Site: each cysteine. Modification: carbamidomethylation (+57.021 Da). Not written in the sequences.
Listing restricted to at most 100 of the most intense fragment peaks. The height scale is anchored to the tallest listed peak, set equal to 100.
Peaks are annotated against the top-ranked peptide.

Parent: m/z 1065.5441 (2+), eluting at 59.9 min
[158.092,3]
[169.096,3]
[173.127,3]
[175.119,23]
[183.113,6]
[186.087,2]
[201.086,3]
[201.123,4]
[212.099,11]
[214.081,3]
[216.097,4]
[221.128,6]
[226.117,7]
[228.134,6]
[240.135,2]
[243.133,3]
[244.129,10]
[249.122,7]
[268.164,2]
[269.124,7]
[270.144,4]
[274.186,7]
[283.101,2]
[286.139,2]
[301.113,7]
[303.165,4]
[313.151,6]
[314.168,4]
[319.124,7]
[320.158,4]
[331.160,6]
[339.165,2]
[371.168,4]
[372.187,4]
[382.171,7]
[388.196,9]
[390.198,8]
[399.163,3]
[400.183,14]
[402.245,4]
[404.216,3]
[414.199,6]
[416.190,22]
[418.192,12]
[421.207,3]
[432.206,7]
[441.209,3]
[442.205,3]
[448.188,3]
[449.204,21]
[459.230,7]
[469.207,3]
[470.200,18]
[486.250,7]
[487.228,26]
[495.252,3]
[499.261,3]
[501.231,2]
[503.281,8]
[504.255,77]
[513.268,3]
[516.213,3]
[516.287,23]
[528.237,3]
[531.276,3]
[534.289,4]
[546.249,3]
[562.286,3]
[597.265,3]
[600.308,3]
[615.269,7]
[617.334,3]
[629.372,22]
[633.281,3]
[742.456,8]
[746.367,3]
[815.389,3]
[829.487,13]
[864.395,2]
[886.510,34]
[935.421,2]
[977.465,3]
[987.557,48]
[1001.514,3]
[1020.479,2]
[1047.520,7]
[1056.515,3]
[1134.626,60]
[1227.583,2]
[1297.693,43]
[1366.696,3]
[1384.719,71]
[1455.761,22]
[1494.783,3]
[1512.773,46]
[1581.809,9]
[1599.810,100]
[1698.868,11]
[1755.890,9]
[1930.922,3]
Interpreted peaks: 158.092 is y1-NH3 | 173.127 is a2 | 175.119 is y1 | 183.113 is b2-H2O | 201.123 is b2 | 216.097 is int(SGA) | 221.128 is int(FT-CO) | 226.117 is int(SGV-H2O) | 228.134 is int(IN) | 244.129 is int(SGV) | 249.122 is int(FT) | 270.144 is b3-H2O | 274.186 is y2 | 319.124 is int(SSSG) | 331.160 is int(SSGV) | 402.245 is y3 | 404.216 is a5 | 414.199 is b5-H2O | 432.206 is b5 | 469.207 is int(ASYF) | 499.261 is y4-NH3 | 503.281 is a6 | 513.268 is b6-H2O | 516.287 is y4 | 531.276 is b6 | 629.372 is y5 | 742.456 is y6 | 746.367 is b9 | 815.389 is b10-H2O | 829.487 is y7 | 886.510 is y8 | 987.557 is y9 | 1134.626 is y10 | 1297.693 is y11 | 1366.696 is y12-H2O | 1384.719 is y12 | 1455.761 is y13 | 1512.773 is y14 | 1581.809 is y15-H2O | 1599.810 is y15 | 1698.868 is y16 | 1755.890 is y17
Likeliest peptide: ISSSGVSGASYFTGSIINQVR, firm, 99%
Modified residues: none
Intensity explained: 63%
Protein match: Photosynthesis system II assembly factor Ycf48/Hcf136-like domain-containing protein (PTTT1_LOCUS40653, A0A8J9SFF9)
Residues: 230-250
Protein's organism: Phaeodactylum tricornutum

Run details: The origin of the sample is Phaeodactylum tricornutum. Sample conditions: material: cells. Proteins were cut into peptides with trypsin. The measurements were made on Q Exactive Plus.